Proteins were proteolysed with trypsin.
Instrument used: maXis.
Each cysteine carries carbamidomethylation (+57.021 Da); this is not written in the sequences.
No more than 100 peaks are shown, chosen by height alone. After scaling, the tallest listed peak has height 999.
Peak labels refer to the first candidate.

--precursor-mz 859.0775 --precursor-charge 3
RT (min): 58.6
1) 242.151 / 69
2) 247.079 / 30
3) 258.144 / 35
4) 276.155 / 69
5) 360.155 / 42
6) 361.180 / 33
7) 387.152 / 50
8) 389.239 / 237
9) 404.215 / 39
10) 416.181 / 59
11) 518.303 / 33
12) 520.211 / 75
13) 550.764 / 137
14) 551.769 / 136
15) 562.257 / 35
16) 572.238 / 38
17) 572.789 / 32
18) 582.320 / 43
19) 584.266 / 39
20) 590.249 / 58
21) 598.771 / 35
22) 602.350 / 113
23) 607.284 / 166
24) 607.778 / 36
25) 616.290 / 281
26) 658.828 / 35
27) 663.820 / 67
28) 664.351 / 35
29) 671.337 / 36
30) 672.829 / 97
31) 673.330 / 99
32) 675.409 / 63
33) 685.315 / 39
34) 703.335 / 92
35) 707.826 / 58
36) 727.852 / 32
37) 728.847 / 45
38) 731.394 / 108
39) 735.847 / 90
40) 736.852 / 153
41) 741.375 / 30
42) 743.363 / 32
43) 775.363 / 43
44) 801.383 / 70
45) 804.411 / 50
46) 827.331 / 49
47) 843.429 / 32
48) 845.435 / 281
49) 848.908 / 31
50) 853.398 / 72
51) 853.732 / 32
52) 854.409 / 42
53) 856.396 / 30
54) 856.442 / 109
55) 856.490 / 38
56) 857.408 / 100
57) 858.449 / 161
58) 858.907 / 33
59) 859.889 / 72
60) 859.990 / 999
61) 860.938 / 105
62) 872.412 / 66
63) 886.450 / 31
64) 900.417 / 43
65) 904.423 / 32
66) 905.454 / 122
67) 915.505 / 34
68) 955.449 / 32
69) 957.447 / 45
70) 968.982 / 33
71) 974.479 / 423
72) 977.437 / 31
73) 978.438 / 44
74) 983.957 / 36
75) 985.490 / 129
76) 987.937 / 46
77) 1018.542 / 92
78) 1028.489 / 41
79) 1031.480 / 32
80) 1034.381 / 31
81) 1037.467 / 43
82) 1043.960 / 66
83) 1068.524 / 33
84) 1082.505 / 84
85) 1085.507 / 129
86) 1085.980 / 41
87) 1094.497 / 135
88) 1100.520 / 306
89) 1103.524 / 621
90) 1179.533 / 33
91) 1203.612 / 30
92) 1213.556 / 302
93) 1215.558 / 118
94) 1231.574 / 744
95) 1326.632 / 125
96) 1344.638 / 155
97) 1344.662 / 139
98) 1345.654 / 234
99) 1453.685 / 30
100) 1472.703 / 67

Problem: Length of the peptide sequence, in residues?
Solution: 22 residues.

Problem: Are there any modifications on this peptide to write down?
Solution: No, there is none to report.

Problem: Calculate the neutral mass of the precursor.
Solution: 2574.211 Da. Working: subtract the proton mass 1.00728 from the m/z, then multiply by 3.

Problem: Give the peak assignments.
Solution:
242.151	int(LQ)
258.144	y2-H2O
276.155	y2
387.152	int(QEE)
389.239	y3
550.764	b10++
602.350	y5
607.284	b11-H2O++
607.778	b11-NH3++
616.290	b11++
663.820	b12-H2O++
672.829	b12++
673.330	b12++ 13C
727.852	b13-H2O++
731.394	y6
736.852	b13++
743.363	b7
801.383	b14++
845.435	y7
853.398	precursor-NH3+++
853.732	precursor-NH3+++ 13C
872.412	b8
957.447	y8-NH3
974.479	y8
978.438	b17-H2O++
985.490	b9
1082.505	b10-H2O
1085.507	y9-H2O
1100.520	b10
1103.524	y9
1213.556	b11-H2O
1231.574	b11
1326.632	b12-H2O
1344.638	b12
1344.662	y11
1472.703	b13

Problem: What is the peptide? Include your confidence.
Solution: EASALRDELDMLQEENENVLEK (very strong, 99%)

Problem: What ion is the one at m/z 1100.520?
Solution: What appears at m/z 1100.520 is b10, namely the first 10 residues (EASALRDELD), charge 1+.

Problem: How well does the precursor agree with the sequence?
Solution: The deviation from the calculated m/z of 859.0779 is -0.5 ppm.

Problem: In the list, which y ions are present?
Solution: y2, y3, y5, y6, y7, y8, y9 and y11.

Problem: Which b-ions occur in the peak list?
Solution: b7, b8, b9, b10, b11, b12, b13 and b14.